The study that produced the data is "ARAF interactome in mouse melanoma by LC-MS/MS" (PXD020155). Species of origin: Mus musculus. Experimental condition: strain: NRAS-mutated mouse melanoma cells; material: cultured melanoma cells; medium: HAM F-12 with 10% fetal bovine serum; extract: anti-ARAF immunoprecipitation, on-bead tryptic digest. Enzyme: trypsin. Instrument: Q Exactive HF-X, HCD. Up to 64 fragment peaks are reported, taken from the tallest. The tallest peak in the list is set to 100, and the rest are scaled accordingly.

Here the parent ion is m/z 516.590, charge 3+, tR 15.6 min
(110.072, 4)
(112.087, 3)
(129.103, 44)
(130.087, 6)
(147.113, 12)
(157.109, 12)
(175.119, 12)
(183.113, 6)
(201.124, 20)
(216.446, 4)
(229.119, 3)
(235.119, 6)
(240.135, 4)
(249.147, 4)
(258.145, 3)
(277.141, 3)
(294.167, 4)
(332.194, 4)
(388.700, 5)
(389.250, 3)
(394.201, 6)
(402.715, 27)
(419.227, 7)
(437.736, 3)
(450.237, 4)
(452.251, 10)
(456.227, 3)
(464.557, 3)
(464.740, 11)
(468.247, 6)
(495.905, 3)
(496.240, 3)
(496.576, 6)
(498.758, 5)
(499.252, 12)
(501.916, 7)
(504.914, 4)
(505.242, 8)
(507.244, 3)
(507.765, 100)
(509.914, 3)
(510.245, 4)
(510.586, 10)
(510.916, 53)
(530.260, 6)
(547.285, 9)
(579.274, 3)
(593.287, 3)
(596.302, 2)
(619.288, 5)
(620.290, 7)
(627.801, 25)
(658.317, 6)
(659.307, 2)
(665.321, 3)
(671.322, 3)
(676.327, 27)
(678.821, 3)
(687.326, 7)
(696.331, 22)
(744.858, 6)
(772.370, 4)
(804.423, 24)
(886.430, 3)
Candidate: RHPGGDRTGNHTSR
Confidence: 99%
PTMs: none
Bond coverage: 8 of 13
Source protein: La-related protein 1 (Larp1, Q6ZQ58)
Residues: 632-645
Taxon: Mus musculus
Stretches of unproven order: G4-D6, G9-H11, T12-S13
Ion assignments: precursor-NH3+++ (510.92), y_12++ (627.80), y_13++ (696.33), y_1-H2O (157.11), y_1 (175.12), y_8++ (464.74), precursor-H2O+++ (510.59), b_13++ (687.33), b_6 (620.29), y_12-NH3++ (619.29), b_7++ (388.70), y_7 (772.37), imm(H) (110.07), b_2 (294.17), y_11++ (579.27), y_13+++ (464.56), imm(R-NH3) (112.09), b_2-NH3 (277.14), b_11++ (593.29), y_6 (671.32), y_8-NH3++ (456.23)